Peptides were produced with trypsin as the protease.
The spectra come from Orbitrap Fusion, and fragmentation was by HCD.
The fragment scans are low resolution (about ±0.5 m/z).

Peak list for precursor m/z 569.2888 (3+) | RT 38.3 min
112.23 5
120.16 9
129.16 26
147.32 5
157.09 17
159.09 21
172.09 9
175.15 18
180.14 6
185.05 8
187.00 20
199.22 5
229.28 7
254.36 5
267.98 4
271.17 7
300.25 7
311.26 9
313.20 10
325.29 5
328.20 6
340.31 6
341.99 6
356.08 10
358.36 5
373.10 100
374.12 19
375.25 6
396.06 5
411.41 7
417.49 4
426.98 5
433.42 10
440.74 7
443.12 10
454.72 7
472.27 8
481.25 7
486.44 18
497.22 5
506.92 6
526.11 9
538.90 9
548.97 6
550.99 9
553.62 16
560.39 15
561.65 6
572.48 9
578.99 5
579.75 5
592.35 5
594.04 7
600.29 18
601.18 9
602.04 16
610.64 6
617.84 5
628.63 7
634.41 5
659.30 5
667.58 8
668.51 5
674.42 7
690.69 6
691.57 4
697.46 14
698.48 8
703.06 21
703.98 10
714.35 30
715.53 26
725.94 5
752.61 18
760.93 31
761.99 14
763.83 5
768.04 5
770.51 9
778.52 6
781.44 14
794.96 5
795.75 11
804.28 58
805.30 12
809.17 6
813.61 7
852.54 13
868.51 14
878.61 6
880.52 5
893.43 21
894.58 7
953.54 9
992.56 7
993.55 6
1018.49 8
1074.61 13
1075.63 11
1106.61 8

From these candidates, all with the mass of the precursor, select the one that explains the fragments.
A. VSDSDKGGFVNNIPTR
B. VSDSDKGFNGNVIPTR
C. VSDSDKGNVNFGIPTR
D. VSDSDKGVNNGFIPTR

Which one? A, VSDSDKGGFVNNIPTR. Matched b and y ions stand at 22 for A, 13 for B, 13 for C and 13 for D.

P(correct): 0.99
Labelled peaks: 120.16 F immonium, 157.09 y1-H2O+, 159.09 a2+, 175.15 y1+, 187.00 b2+ or y3++, 373.10 y3+, 374.12 y3+ iso1, 486.44 y4+, 553.62 b11++, 600.29 y5+, 601.18 y5+ iso1, 602.04 y11++ or b12-H2O++, 659.30 y12++, 703.06 y13++, 714.35 y6+, 804.28 y15++, 893.43 b9+, 894.58 b9+ iso1, 992.56 b10+, 1074.61 y10+, 1075.63 y10+ iso1, 1106.61 b11+